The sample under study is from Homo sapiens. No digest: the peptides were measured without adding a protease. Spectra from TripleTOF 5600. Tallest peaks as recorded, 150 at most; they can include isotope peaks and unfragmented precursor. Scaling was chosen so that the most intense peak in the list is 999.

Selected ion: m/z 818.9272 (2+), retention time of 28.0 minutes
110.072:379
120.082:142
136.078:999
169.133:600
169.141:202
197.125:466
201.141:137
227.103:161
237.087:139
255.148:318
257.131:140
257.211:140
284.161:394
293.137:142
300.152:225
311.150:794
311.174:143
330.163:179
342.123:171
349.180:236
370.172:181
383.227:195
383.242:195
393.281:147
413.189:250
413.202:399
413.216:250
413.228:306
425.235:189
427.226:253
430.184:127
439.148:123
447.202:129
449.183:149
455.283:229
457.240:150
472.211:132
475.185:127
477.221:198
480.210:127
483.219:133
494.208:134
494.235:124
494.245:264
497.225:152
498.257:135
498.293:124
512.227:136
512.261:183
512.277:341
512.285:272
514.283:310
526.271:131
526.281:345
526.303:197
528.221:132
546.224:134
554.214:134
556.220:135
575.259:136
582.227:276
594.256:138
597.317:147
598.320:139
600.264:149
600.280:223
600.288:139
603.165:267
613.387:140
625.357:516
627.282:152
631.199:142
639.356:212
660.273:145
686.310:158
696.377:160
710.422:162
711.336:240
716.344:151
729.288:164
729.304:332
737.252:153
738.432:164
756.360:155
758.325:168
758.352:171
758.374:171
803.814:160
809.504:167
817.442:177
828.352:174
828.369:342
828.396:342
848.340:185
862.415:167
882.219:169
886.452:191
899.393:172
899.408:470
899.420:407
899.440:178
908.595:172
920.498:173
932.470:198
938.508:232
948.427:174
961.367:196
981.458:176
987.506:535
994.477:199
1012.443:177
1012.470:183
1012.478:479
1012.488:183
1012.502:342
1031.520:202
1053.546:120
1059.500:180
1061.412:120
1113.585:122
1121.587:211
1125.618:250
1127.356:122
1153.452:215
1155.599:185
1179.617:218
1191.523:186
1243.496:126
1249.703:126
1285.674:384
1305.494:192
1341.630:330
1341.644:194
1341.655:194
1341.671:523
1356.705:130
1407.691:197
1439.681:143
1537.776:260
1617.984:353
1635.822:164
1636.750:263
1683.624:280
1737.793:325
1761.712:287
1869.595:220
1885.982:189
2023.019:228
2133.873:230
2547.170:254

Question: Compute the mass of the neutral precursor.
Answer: By the relation M = (m/z − 1.00728) × 2, M is 1635.840 Da.

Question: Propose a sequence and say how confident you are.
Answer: VPVSEIIAVEETDVH
Assignment confidence: 99%

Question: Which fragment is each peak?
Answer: 110.072 [imm(H)]; 169.133 [a2]; 197.125 [b2]; 255.148 [y2]; 370.172 [y3]; 383.227 [b4]; 512.277 [b5]; 600.264 [y5]; 625.357 [b6]; 729.304 [y6]; 738.432 [b7]; 828.369 [y7]; 899.408 [y8]; 994.477 [y9-18]; 1012.488 [y9]; 1341.655 [y12]; 1537.776 [y14]